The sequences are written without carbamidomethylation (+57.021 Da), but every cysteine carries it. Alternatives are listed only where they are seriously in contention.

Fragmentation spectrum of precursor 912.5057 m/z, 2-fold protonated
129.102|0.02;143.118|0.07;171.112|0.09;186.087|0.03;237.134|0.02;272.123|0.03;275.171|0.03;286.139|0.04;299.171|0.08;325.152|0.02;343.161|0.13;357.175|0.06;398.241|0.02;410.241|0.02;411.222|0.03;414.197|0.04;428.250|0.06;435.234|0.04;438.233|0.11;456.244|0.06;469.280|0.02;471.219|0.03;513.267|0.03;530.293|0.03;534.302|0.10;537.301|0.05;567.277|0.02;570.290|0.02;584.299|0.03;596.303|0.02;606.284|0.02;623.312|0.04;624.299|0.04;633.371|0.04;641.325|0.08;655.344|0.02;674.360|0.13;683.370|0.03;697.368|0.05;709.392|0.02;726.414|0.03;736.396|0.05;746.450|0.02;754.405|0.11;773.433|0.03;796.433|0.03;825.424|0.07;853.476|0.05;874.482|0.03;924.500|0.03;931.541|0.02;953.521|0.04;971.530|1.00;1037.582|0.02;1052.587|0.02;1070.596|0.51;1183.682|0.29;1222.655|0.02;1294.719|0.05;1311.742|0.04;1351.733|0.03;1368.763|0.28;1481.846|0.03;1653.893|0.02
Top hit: AVGDLGQIVPTVHVYGAK
Conf.: 99%
Mods: none
Calculated mass: 1822.9941 Da
Explained intensity: 86%
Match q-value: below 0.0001
Protein: Serine hydrolase domain-containing protein (SMACR_03778, A0A8S8ZE55)
Neutral mass: 1822.997 Da
Stretches of unproven order: A1-V2, G3-D4, G16-K18
Peak assignments: 275.171 [y3] | 438.233 [y4] | 537.301 [y5] | 674.360 [y6] | 773.433 [y7] | 874.482 [y8] | 971.530 [y9] | 1070.596 [y10] | 1183.682 [y11] | 1311.742 [y12] | 1368.763 [y13] | 1481.846 [y14] | 1653.893 [y16] | 171.112 [b2] | 343.161 [b4] | 456.244 [b5] | 513.267 [b6] | 641.325 [b7] | 754.405 [b8] | 853.476 [b9] | 129.102 [y1-H2O] | 953.521 [y9-H2O] | 1052.587 [y10-H2O] | 1294.719 [y12-NH3] | 1351.733 [y13-NH3] | 325.152 [b4-H2O] | 623.312 [b7-H2O] | 624.299 [b7-NH3] | 736.396 [b8-H2O] | 143.118 [a2] | 428.250 [a5] | 726.414 [a8] | 186.087 [internal GQ] | 237.134 [internal VH] | 272.123 [internal VGD] | 286.139 [internal GDL] | 299.171 [internal LGQ] | 398.241 [internal GQIV] | 414.197 [internal DLGQ] | 435.234 [internal PTVH] | 534.302 [internal PTVHV] | 697.368 [internal PTVHVY]

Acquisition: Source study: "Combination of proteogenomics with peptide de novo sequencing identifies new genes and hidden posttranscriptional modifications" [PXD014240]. This sample is of Sordaria macrospora origin. Conditions of this sample: strain: R19027 (wild type); genotype: wild type; genome: PRJNA391581; material: mycelium; time: 7 days; medium: BMM liquid medium; method: trypsin digestion, pH 8. Enzyme used for proteolysis: trypsin.